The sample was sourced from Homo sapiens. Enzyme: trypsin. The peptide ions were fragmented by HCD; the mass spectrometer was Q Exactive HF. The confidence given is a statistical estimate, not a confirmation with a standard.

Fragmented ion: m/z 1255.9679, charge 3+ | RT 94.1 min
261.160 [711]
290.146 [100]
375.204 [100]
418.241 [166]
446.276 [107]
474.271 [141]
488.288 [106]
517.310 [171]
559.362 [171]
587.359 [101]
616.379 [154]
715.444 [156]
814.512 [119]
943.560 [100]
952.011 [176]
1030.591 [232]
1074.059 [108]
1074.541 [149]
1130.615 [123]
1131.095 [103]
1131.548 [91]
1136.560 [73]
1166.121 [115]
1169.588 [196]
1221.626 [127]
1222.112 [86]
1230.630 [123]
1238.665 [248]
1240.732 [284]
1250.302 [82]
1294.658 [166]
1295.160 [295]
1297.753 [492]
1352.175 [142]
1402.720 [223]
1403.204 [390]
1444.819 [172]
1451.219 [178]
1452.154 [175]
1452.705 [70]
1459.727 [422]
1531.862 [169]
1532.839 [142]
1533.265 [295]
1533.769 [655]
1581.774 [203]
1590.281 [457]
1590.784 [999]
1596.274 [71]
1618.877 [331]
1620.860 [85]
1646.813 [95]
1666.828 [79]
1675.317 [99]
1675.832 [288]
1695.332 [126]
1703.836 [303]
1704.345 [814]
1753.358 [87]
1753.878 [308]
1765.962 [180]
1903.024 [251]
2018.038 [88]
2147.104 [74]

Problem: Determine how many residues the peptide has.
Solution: Length: 34 residues.

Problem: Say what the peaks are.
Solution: [(290.15, "y2"), (418.24, "y3"), (517.31, "y4"), (616.38, "y5"), (715.44, "y6"), (814.51, "y7"), (943.56, "y8"), (1030.59, "y9"), (1240.73, "y11"), (1297.75, "y12"), (1444.82, "y13"), (1531.86, "y14"), (1618.88, "y15"), (1765.96, "y16"), (1903.02, "y17"), (952.01, "y17^2"), (2018.04, "y18"), (2147.10, "y19"), (1074.06, "y19^2"), (1166.12, "y21^2"), (1294.66, "y23^2"), (1352.18, "y24^2"), (1459.73, "y26^2"), (1533.27, "y27^2"), (1590.28, "y28^2"), (1646.81, "y29^2"), (1675.32, "y30^2"), (1703.84, "y31^2"), (1753.36, "y32^2"), (261.16, "b2"), (474.27, "b5"), (587.36, "b6"), (1221.63, "y22-NH3^2"), (1451.22, "y26-NH3^2"), (1581.77, "y28-NH3^2"), (1666.83, "y30-NH3^2"), (1695.33, "y31-NH3^2"), (446.28, "a5"), (559.36, "a6"), (1250.30, "p-NH3^3"), (375.20, "internal-LNF"), (1295.16, "y23^2 13C"), (1533.77, "y27^2 13C"), (1590.78, "y28^2 13C"), (1675.83, "y30^2 13C"), (1704.35, "y31^2 13C")]

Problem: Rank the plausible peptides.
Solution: LFVGGLNFNTDEQALEDHFSSFGPISEVVVVKDR
Confidence: secure, 99%

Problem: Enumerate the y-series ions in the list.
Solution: y2, y3, y4, y5, y6, y7, y8, y9, y11, y12, y13, y14, y15, y16, y17, y18, y19, y21, y23, y24, y26, y27, y28, y29, y30, y31 and y32.

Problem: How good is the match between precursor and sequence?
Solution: We calculate m/z 1255.9635, so the error is +3.5 ppm.

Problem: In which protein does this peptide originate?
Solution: RNA-binding protein 3 (RBM3, P98179), residues 8 to 41.